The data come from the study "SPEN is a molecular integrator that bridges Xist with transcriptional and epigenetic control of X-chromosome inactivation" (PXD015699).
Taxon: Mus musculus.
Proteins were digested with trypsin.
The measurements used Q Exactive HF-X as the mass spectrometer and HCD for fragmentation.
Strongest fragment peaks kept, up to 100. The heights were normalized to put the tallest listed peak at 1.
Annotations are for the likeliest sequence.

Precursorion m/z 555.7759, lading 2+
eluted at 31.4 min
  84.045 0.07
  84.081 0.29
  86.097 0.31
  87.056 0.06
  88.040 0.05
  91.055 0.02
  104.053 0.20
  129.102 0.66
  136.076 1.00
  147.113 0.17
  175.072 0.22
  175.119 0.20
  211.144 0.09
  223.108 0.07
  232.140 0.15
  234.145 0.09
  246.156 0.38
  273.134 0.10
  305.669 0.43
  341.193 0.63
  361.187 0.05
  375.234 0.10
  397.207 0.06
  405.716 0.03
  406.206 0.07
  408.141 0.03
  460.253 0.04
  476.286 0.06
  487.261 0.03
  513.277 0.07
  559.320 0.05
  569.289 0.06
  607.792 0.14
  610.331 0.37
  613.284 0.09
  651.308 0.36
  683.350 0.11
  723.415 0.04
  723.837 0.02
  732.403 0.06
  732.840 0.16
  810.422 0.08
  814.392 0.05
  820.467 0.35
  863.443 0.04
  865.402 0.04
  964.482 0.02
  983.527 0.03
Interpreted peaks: 175.119 y1 | 246.156 y2 | 361.187 y3 | 460.253 y4 | 559.320 y5 | 810.422 y7 | 405.716 y7²⁺ | 651.308 b5 | 865.402 b7 | 397.207 y7-NH3²⁺ | 87.056 a1 | 273.134 a2 | 88.040 imm D
Putative peptide: NWNHVVDAR
How sure: almost certain, 99%
Formula: C48H71N17O14; Calculated monoisotopic mass: 1109.5366 Da; Bonds covered: 6 of 8; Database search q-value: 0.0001; Measured neutral mass: 1109.537 Da; Order taken from the database: N1-W2, N3-H4
Probable second peptide in the scan: KYPLPPPSGR, charge 2, m/z 556.32; its peaks: 232.140 y2 | 513.277 y5 | 610.331 y6 | 723.415 y7 | 820.467 y8 | 983.527 y9